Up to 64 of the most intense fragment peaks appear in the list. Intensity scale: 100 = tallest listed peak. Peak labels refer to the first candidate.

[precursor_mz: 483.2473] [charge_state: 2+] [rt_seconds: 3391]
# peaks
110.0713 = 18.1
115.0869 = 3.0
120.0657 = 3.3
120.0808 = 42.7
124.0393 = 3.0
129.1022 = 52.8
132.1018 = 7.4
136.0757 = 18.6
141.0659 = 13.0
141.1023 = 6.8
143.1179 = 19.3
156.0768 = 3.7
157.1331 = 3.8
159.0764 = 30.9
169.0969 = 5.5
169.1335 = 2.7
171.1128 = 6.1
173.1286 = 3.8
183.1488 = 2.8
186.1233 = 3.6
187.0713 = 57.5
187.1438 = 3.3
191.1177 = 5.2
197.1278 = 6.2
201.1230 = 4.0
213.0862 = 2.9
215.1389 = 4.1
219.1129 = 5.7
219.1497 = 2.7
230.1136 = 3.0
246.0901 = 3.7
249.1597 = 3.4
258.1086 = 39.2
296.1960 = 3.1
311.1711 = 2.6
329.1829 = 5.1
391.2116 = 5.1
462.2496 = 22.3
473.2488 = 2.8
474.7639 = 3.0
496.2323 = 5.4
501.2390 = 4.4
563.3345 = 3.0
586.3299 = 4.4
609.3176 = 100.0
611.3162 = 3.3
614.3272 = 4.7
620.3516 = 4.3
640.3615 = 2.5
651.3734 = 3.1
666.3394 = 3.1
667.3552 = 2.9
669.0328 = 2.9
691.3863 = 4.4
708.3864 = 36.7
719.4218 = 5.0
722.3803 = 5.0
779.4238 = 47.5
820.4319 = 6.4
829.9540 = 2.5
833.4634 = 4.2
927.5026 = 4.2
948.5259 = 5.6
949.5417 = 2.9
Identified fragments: y1 132.10, y3 391.21, y4 462.25, y5 609.32, y6 708.39, y7 779.42, b2 187.07, b3 258.11, a2 159.08, a3 230.11, internal AV-CO 143.12, internal AV 171.11, internal FA-CO 191.12, internal FA 219.11, immonium F 120.08
What it could be:
- GEAVFARCL, 0.99
Mods: none; Calculated mass: 964.4800 Da; Precursor error: +0.0 ppm; Cleavages seen: 6 of 8; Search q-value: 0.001; Source protein: 6-phosphogluconate dehydrogenase, decarboxylating (PGD, P52209); Precursor neutral mass: 964.480 Da; Stretches of unproven order: G1-E2, R7-C8

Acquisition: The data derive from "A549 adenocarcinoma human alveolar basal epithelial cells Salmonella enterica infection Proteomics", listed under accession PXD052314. The study's record names Escherichia coli and Homo sapiens. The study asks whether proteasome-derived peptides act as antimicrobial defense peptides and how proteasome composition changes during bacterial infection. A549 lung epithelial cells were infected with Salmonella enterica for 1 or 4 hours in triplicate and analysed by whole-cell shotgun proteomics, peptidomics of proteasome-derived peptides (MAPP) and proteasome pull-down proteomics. Sample details: strain: A549; material: cells. Digestion: none; peptides measured without protease treatment. For these measurements the instrument was Orbitrap Exploris 480 and fragmentation was done by HCD.